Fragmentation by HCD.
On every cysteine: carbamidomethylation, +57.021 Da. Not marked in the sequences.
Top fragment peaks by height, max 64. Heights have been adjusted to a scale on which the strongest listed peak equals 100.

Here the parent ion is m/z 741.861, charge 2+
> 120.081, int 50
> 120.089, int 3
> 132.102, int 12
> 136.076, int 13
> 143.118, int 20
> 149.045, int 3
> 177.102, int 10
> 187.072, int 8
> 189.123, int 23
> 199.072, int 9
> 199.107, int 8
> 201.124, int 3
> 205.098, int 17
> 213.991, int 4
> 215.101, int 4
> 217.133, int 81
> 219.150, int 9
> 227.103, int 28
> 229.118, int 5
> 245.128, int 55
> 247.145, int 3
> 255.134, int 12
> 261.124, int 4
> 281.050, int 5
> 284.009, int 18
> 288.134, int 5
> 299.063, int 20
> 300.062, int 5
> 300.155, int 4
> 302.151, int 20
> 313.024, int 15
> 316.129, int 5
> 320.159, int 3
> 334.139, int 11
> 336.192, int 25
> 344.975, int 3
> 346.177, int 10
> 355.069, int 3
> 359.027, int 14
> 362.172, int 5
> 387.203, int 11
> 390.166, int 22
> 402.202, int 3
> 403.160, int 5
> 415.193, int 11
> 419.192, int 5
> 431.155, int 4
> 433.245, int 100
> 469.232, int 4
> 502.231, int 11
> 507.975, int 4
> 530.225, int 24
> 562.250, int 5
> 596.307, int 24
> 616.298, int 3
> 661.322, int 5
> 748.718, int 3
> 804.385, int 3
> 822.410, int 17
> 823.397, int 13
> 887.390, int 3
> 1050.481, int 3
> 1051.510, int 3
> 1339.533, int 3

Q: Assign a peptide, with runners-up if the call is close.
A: EGFVDLPEYPFGL
Certainty: high
Other possibilities: none in contention

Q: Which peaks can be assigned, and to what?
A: 132.102 -> y1, 189.123 -> y2, 336.192 -> y3, 433.245 -> y4, 596.307 -> y5, 822.410 -> y7, 187.072 -> b2, 334.139 -> b3, 661.322 -> b6, 1050.481 -> b9, 804.385 -> y7-H2O, 316.129 -> b3-H2O, 415.193 -> b4-H2O, 530.225 -> b5-H2O, 302.151 -> int. PFG, 362.172 -> int. FVD, 390.166 -> int. PEY, 419.192 -> int. GFVD, 120.081 -> immonium F, 136.076 -> immonium Y

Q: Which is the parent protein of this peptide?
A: S-methylmethionine--homocysteine S-methyltransferase BHMT2 (BHMT2, Q9H2M3), residues 250 to 262.

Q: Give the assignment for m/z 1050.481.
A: The ion at m/z 1050.481 is b9, corresponding to the first 9 residues (EGFVDLPEY), charge 1+.